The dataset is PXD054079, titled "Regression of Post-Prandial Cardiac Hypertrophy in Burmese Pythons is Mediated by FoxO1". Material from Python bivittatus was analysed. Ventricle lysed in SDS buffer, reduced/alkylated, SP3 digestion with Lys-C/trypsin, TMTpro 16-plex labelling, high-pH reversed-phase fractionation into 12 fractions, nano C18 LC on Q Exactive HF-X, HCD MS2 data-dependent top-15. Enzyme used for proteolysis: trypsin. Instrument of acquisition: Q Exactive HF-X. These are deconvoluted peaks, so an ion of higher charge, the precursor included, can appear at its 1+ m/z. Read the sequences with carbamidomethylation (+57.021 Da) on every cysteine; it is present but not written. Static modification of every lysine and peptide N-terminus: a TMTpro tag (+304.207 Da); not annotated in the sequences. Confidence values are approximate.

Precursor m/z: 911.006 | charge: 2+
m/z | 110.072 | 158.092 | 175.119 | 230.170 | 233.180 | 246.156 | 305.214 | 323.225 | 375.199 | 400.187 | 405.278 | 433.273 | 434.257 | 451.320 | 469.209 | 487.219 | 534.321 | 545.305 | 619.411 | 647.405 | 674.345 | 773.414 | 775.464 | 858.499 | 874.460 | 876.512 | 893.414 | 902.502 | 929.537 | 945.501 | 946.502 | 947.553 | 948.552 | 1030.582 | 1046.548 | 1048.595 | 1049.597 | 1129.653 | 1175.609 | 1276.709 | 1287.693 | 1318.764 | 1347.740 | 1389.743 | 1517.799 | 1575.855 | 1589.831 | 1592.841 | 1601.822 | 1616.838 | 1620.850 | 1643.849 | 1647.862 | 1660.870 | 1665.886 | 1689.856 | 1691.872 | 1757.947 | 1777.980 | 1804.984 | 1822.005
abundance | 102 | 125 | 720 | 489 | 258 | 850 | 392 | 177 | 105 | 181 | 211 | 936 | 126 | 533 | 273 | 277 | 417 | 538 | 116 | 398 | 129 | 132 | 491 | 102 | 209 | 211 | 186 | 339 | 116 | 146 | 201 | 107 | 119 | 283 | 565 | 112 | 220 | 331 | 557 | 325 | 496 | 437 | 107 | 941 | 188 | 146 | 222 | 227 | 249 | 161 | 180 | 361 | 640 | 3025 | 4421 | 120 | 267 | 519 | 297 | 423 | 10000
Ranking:
1. QTLQTATVEAVEAR: 99%
Formula: C71[13C]7H134N20[15N]2O27 | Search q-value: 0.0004 | Source protein: Serine/threonine-protein phosphatase (LOC103052619, A0A9F2WGV7) | Organism: Python bivittatus | Order taken from the database: none
Fragment matches:
158.092  y1-NH3
175.119  y1
246.156  y2
305.214  tag ion
375.199  y3
405.278  a1
433.273  b1
534.321  b2
545.305  y5
619.411  a3
647.405  b3
674.345  y6
773.414  y7
775.464  b4
858.499  b5-H2O
874.460  y8
876.512  b5
929.537  b6-H2O
945.501  y9
947.553  b6
948.552  b6 isotope
1030.582  b7-H2O
1046.548  y10
1048.595  b7
1129.653  b8-H2O
1276.709  b9
1287.693  y12
1347.740  b10
1575.855  b12